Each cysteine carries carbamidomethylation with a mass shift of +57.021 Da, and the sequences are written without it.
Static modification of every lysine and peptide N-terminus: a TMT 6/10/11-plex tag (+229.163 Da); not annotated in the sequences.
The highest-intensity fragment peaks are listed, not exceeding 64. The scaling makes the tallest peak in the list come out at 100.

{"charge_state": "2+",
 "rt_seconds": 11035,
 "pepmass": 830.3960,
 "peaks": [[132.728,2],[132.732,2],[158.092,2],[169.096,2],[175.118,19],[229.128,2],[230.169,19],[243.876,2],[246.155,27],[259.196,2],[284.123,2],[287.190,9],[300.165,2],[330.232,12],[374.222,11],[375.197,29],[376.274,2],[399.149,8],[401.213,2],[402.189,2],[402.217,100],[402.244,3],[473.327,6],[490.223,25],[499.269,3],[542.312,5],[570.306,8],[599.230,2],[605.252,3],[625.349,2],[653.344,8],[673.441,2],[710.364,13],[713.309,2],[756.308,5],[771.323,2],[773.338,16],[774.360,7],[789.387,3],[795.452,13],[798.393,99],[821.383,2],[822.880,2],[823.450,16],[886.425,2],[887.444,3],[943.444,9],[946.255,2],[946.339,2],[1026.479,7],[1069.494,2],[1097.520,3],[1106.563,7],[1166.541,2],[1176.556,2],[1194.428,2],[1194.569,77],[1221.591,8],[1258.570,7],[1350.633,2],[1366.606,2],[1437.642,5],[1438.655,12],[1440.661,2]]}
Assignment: GDPAM[+15.9949]GLPADDEAR [0.99]
Modified residues: oxidation on M5
Chemical formula: C65[13C]4H111N18[15N]O26S
Monoisotopic mass: 1658.7773 Da
Precursor mass error: +0.1 ppm
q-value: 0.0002
Species: Chlamydomonas reinhardtii
Neutral mass: 1658.777 Da
Peak annotations:
| m/z | ion |
|---|---|
| 158.092 | y_1-NH3 |
| 169.096 | internal-PA |
| 175.118 | y_1 |
| 229.128 | y_2-NH3 |
| 230.169 | tag ion |
| 246.155 | y_2 |
| 259.196 | a_1 |
| 284.123 | internal-DPA |
| 287.190 | b_1 |
| 374.222 | a_2 |
| 375.197 | y_3 |
| 399.149 | internal-PADD |
| 402.217 | b_2 |
| 490.223 | y_4 |
| 499.269 | b_3 |
| 542.312 | a_4 |
| 570.306 | b_4 |
| 599.230 | internal-PADDEA |
| 605.252 | y_5 |
| 653.344 | b_5-CH4SO |
| 710.364 | b_6-CH4SO |
| 756.308 | y_7-NH3 |
| 773.338 | y_7 |
| 774.360 | b_6 |
| 798.393 | p-CH4SO 2+ |
| 821.383 | p-H2O 2+ |
| 823.450 | b_7-CH4SO |
| 886.425 | y_8 |
| 887.444 | b_7 |
| 943.444 | y_9 |
| 1026.479 | y_10-CH4SO |
| 1097.520 | y_11-CH4SO |
| 1106.563 | b_10-CH4SO |
| 1194.569 | y_12-CH4SO |
| 1221.591 | b_11-CH4SO |
| 1258.570 | y_12 |
| 1350.633 | b_12-CH4SO |

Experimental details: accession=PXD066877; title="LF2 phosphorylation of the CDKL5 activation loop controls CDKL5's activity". The sample was taken from Chlamydomonas reinhardtii. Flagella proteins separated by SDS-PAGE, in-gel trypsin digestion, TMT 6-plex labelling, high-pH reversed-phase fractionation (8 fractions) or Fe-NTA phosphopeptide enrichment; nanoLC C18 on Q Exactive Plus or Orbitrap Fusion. Sample conditions: method: TMT 6-plex, Q Exactive Plus. The protease here was trypsin. Fragmentation | HCD.